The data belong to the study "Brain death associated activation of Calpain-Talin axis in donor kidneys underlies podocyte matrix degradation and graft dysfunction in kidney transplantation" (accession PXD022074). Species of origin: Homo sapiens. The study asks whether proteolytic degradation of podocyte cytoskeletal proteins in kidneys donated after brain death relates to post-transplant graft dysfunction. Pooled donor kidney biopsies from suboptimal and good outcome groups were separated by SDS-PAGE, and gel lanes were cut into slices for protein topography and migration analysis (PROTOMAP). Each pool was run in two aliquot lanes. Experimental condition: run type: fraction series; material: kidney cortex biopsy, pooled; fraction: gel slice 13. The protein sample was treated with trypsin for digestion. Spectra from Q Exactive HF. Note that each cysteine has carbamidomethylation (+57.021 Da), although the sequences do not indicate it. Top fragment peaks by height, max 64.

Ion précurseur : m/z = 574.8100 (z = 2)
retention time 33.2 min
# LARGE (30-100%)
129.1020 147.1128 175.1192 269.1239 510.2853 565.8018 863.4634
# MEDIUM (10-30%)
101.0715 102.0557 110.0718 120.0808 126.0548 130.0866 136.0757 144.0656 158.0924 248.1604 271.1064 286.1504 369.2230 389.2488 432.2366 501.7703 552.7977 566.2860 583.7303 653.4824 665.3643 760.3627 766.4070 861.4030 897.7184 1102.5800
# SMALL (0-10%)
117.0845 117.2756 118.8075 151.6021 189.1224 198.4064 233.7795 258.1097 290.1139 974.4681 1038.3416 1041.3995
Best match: ERPTFETLR
Confidence: 90%
Modifications: none; Molecular formula: C50H81N15O16; Calculated monoisotopic mass: 1147.5986 Da; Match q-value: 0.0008; Order not shown by the fragments: F5-E6
Ion assignments: y1 +R (175.1192) | y3 +TL (389.2488) | y5 +FE (665.3643) | y6 +T (766.4070) | y7 +P (863.4634) | y7²⁺ (432.2366) | y8²⁺ +R (510.2853) | b2 +ER (286.1504) | b6 (760.3627) | b7 +T (861.4030) | y1-NH3 (158.0924) | y8-NH3²⁺ (501.7703) | b2-NH3 (269.1239) | a1 (102.0557) | parent-H2O²⁺ (565.8018) | parent-NH3²⁺ (566.2860) | Imm-F (120.0808)